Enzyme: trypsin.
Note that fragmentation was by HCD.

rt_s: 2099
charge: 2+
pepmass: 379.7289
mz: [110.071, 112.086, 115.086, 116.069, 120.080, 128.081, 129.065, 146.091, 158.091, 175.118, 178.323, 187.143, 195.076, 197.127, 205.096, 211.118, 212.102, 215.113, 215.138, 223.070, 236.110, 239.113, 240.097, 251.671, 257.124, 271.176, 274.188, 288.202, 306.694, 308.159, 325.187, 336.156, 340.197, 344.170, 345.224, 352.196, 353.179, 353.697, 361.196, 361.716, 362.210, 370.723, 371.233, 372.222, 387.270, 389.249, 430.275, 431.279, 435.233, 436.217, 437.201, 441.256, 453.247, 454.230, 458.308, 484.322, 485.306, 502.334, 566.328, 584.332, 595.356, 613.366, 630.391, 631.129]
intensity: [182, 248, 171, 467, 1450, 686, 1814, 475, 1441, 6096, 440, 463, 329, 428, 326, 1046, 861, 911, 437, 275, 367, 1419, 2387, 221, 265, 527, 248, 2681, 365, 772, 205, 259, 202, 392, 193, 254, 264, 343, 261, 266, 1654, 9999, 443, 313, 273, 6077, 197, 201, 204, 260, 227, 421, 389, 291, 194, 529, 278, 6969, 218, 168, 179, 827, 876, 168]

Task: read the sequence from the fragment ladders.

Precursor: m/z 379.7289; charge: 2+; neutral mass: 757.443 Da.

y series | from C-terminus | start H2O + H+ (19.018):
y1 175.118: +156.100 = R
y2 288.202: +113.084 = L/I
y3 389.249: +101.047 = T
y4 502.334: +113.085 = L/I
y 630.391: +128.057 = a gap, perhaps Q, or A + G
From the end of the y ladder to the whole peptide (MH+): 128.06 = Q

Take a proton (1.007) as the start and read the b series from the N-terminus:
b 257.124: +256.117 = maybe Q + Q
b 584.332: +327.208 = a gap that this step does not resolve
What remains between the final b ion and the whole peptide (MH+, less water)? 156.11 = R

What the steps support is Q<128.057>LTLR; they leave the rest open. Mass does not tell L from I, so L stands for either.

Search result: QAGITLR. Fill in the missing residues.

AG accounts for the 128.057 gap (calc. 128.059).
Whole peptide: calculated 757.445 Da, measured 757.443.

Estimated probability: 98%
Fragment matches: 370.723 is precursor-18(2+), 502.334 is y4, 175.118 is y1, 389.249 is y3, 288.202 is y2, 240.097 is b3-17, 129.065 is int AG, 158.091 is y1-17, 239.113 is b3-18, 630.391 is y6, 613.366 is y6-17, 484.322 is y4-18, 271.176 is y2-17, 187.143 is int IT-28, 215.138 is int IT, 197.127 is int IT-18, 453.247 is b5-18, 306.694 is y6-18(2+), 372.222 is y3-17, 454.230 is b5-17, 485.306 is y4-17, 257.124 is b3, 353.179 is b4-17, 352.196 is b4-18, 112.086 is imm. R-17, 251.671 is y4(2+), 566.328 is b6-18, 584.332 is b6